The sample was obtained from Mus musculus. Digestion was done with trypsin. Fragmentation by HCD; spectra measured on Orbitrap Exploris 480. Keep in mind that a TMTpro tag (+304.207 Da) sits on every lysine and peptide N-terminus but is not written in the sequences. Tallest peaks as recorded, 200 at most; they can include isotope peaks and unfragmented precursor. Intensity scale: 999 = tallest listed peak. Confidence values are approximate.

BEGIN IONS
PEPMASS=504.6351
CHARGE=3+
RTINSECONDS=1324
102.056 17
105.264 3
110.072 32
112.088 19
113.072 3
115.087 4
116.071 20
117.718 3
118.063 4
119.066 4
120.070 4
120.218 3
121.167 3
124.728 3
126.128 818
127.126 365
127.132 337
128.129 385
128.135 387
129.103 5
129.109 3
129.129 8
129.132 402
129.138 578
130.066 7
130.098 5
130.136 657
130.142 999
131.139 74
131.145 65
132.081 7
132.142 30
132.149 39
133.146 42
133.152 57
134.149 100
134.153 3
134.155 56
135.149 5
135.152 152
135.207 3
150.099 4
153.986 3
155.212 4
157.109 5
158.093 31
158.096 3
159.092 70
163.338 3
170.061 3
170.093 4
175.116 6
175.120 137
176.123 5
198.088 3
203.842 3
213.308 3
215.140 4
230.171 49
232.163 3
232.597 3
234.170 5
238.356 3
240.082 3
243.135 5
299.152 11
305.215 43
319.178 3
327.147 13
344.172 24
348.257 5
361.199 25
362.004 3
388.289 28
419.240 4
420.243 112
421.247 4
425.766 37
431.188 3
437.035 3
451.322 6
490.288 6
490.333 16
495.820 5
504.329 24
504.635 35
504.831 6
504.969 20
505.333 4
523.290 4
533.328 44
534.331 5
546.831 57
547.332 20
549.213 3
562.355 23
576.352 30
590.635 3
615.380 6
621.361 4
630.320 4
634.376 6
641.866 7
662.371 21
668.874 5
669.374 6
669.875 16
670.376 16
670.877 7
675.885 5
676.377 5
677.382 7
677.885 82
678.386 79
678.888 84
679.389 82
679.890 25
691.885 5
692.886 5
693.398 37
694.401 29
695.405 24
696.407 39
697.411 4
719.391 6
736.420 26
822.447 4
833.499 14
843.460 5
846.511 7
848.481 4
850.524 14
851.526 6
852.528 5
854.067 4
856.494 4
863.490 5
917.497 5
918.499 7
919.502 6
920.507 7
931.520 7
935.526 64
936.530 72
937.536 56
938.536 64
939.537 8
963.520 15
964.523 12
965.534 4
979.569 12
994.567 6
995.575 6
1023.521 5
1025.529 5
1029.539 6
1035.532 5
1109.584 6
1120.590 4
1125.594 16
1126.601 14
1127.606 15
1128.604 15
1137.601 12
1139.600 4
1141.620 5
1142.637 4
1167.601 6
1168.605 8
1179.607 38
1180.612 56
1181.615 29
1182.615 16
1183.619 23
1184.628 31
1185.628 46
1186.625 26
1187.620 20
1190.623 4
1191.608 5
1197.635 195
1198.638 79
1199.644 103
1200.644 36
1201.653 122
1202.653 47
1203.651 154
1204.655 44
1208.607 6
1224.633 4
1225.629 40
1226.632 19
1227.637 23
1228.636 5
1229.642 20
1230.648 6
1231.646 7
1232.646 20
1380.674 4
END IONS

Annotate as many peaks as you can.
175.120 y1+, 361.199 y2+, 850.524 y4+, 425.766 y4++, 979.569 y5+, 490.288 y5++, 546.831 y6++, 420.243 b1+, 533.328 b2+, 662.371 b3+, 719.391 b4+, 576.352 b5++, 157.109 y1-H2O+, 158.093 y1-NH3+, 344.172 y2-NH3+, 833.499 y4-NH3+, 634.376 a3+, 504.635 parent+++, 102.056 E immonium, 112.088 R-NH3 immonium, 159.092 W immonium, 305.215 intact tag, 126.128 tag reporter, 127.126 tag reporter, 127.132 tag reporter, 128.129 tag reporter, 128.135 tag reporter, 129.129 tag reporter, 129.132 tag reporter, 129.138 tag reporter, 130.136 tag reporter, 130.142 tag reporter, 131.139 tag reporter, 131.145 tag reporter, 132.142 tag reporter, 132.149 tag reporter, 133.146 tag reporter, 133.152 tag reporter, 134.149 tag reporter, 134.153 tag reporter, 134.155 tag reporter, 135.149 tag reporter, 135.152 tag reporter, 176.123 y1+ iso1, 421.247 b1+ iso1, 504.969 parent+++ iso1, 534.331 b2+ iso1, 547.332 y6++ iso1, 851.526 y4+ iso1, 852.528 y4+ iso2

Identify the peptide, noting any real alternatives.
DLEGKWR
ID confidence: 0.99
Other possibilities: none

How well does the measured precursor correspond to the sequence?
Since the calculated m/z is 504.6324, the error works out to +5.4 ppm.

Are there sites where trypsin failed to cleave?
Missed after K5; count 1.